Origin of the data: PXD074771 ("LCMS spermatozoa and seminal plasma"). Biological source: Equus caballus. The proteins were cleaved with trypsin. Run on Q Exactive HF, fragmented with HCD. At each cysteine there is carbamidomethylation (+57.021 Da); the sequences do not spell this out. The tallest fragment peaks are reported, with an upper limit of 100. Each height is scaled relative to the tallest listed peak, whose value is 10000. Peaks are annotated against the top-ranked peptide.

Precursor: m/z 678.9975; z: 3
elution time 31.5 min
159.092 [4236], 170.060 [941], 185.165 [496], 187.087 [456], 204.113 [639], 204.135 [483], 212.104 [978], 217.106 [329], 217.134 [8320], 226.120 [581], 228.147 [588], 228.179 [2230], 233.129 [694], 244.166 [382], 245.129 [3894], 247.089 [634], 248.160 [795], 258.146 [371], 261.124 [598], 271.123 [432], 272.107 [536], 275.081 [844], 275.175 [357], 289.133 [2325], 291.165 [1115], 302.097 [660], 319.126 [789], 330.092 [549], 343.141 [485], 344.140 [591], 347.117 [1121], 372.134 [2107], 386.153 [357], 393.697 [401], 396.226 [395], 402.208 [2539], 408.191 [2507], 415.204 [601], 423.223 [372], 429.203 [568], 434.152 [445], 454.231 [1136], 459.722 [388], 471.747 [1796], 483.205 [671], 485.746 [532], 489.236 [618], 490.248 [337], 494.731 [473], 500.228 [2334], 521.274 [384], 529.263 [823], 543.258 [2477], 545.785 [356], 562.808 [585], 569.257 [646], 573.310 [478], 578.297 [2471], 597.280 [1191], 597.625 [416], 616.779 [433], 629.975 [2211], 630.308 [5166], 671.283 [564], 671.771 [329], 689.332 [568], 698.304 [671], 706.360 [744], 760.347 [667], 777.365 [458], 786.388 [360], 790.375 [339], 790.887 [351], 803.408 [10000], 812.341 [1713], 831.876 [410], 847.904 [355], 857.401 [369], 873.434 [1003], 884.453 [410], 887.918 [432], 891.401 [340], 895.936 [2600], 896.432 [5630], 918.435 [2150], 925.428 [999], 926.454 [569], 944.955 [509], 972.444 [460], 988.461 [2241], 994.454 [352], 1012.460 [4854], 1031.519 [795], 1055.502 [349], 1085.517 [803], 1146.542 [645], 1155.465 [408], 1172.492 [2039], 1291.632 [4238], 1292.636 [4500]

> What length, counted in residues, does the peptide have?
Residues: 17.

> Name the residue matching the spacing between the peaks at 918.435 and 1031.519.
The interval measures 113.084 and matches leucine or isoleucine (L/I), residue mass 113.084.

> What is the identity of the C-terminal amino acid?
Lysine, symbol K.

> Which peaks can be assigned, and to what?
217.13	a2
245.13	b2
248.16	y2
372.13	internal-PNC
393.70	y7-17^2+
396.23	internal-PQGI
402.21	y7^2+
408.19	y3
459.72	y8^2+
489.24	internal-PYID
500.23	internal-PNCK
521.27	y4
578.30	y5
597.28	internal-PPNCK
597.63	y15^3+
629.98	y16^3+
689.33	y6-17
706.36	y6
760.35	internal-PNCKPY
786.39	y7-17
790.38	y13^2+
803.41	y7
895.94	y15^2+
918.44	y8
1031.52	y9
1291.63	y11
1292.64	y11 isotope

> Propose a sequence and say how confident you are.
FPPNCKPYIDPQGICTK
Probability correct: 99%
Likely interfering peptide: WCSLNEDYSGK, 2+, precursor 679.79. Ions: y2 204.14, y3 291.17, b2 347.12, b3 434.15, y4 454.23, y5 569.26, y6 698.30, y7 812.34, y8 925.43, y9 1012.46, y10 1172.49